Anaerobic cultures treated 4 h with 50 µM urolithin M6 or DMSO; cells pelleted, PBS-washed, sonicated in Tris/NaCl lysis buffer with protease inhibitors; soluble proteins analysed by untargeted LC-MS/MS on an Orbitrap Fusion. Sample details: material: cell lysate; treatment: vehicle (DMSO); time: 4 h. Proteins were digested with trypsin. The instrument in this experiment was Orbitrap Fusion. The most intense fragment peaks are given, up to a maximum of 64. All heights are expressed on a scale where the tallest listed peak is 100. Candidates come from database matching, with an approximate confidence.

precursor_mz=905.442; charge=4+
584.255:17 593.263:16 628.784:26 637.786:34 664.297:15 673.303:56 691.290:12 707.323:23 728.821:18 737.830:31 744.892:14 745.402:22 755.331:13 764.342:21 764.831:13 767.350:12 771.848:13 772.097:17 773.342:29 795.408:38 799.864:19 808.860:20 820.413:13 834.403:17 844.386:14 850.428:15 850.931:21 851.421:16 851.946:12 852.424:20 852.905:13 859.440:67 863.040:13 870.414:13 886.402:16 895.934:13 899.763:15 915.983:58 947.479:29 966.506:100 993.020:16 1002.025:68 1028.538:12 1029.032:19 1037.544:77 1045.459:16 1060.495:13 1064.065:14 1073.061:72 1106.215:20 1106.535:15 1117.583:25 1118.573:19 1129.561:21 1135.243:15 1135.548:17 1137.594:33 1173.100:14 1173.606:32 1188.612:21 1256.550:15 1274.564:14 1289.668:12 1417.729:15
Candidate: ESSSGSRPEQTGAAEAAATLQTAQTAGISDEELAKR
Estimated probability: 0.90
Other contenders: none close
Elemental formula: C146H244N46O61
Explained intensity: 74%
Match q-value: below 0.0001
Neutral mass: 3617.739 Da
Stretches of unproven order: E1-S2, S3-Q10, T11-A13, G27-I28, S29-R36
Fragment annotation: {"947.48": "y8", "1117.58": "y10", "1188.61": "y11", "1289.67": "y12", "1417.73": "y13", "744.89": "y14^2", "795.41": "y15^2", "859.44": "y16^2", "915.98": "y17^2", "966.51": "y18^2", "1002.03": "y19^2", "1037.54": "y20^2", "1073.06": "y21^2", "1137.59": "y22^2", "1173.10": "y23^2", "851.42": "y34^4", "1045.46": "b10", "1274.56": "b13", "637.79": "b13^2", "673.30": "b14^2", "737.83": "b15^2", "773.34": "b16^2", "808.86": "b17^2", "844.39": "b18^2", "850.43": "y16-18^2", "850.93": "y16-17^2", "993.02": "y19-18^2", "1028.54": "y20-18^2", "1029.03": "y20-17^2", "1064.07": "y21-18^2", "593.26": "b12-18^2", "1256.55": "b13-18", "628.78": "b13-18^2", "664.30": "b14-18^2", "728.82": "b15-18^2", "764.34": "b16-18^2", "764.83": "b16-17^2", "799.86": "b17-18^2", "1173.61": "y23^2+i"}